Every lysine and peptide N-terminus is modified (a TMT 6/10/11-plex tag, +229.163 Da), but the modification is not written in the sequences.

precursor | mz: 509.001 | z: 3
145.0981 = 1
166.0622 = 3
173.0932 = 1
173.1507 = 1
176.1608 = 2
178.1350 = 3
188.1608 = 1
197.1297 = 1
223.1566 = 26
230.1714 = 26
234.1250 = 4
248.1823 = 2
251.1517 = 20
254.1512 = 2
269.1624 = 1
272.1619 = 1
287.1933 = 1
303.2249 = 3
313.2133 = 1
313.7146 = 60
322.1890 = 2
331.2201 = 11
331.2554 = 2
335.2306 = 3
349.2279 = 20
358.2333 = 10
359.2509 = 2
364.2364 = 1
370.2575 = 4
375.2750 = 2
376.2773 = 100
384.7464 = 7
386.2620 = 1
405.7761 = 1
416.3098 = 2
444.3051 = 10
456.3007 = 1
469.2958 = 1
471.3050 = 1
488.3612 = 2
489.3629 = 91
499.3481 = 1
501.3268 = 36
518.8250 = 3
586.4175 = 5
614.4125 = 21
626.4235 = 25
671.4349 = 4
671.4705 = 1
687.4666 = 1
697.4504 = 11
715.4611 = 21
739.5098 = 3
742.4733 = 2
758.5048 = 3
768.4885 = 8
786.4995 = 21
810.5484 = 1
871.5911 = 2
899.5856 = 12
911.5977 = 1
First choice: TLGITALHIK
How sure: 0.99
Mods: only the fixed ones | Calculated mass: 1523.9805 Da | Backbone bonds with an ion: 9 of 9 | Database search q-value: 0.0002 | Protein: Small ribosomal subunit protein uS11A (RpS14a, C0HKA0) | Residues whose order the peaks leave open: none
Explained peaks:
145.0981 = 1 [int. TA-CO]
166.0622 = 3 [unknown]
173.0932 = 1 [int. TA]
173.1507 = 1 [unknown]
176.1608 = 2 [unknown]
178.1350 = 3 [unknown]
188.1608 = 1 [unknown]
197.1297 = 1 [unknown]
223.1566 = 26 [int. LH-CO]
230.1714 = 26 [tag ion]
234.1250 = 4 [unknown]
248.1823 = 2 [unknown]
251.1517 = 20 [int. LH]
254.1512 = 2 [int. GIT-H2O]
269.1624 = 1 [unknown]
272.1619 = 1 [int. GIT]
287.1933 = 1 [unknown]
303.2249 = 3 [a_1]
313.2133 = 1 [unknown]
313.7146 = 60 [y_3²⁺]
322.1890 = 2 [int. ALH]
331.2201 = 11 [b_1]
331.2554 = 2 [unknown]
335.2306 = 3 [unknown]
349.2279 = 20 [unknown]
358.2333 = 10 [unknown]
359.2509 = 2 [y_1-NH3]
364.2364 = 1 [int. LHI]
370.2575 = 4 [y_4²⁺]
375.2750 = 2 [unknown]
376.2773 = 100 [y_1]
384.7464 = 7 [unknown]
386.2620 = 1 [unknown]
405.7761 = 1 [y_5²⁺]
416.3098 = 2 [a_2]
444.3051 = 10 [b_2]
456.3007 = 1 [y_6²⁺]
469.2958 = 1 [unknown]
471.3050 = 1 [unknown]
488.3612 = 2 [unknown]
489.3629 = 91 [y_2]
499.3481 = 1 [unknown]
501.3268 = 36 [b_3]
518.8250 = 3 [b_8²⁺]
586.4175 = 5 [a_4]
614.4125 = 21 [b_4]
626.4235 = 25 [y_3]
671.4349 = 4 [unknown]
671.4705 = 1 [unknown]
687.4666 = 1 [a_5]
697.4504 = 11 [b_5-H2O]
715.4611 = 21 [b_5]
739.5098 = 3 [y_4]
742.4733 = 2 [unknown]
758.5048 = 3 [a_6]
768.4885 = 8 [b_6-H2O]
786.4995 = 21 [b_6]
810.5484 = 1 [y_5]
871.5911 = 2 [a_7]
899.5856 = 12 [b_7]
911.5977 = 1 [y_6]

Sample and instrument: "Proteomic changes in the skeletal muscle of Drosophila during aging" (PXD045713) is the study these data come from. Source species: Drosophila melanogaster. Sample details: run type: fraction series; strain: w1118; material: thorax (skeletal muscle), male; mixed conditions: age 1 week and 8 weeks; fraction: 15. The enzyme used for digestion was trypsin. For these measurements the instrument was Orbitrap Fusion and fragmentation was done by HCD.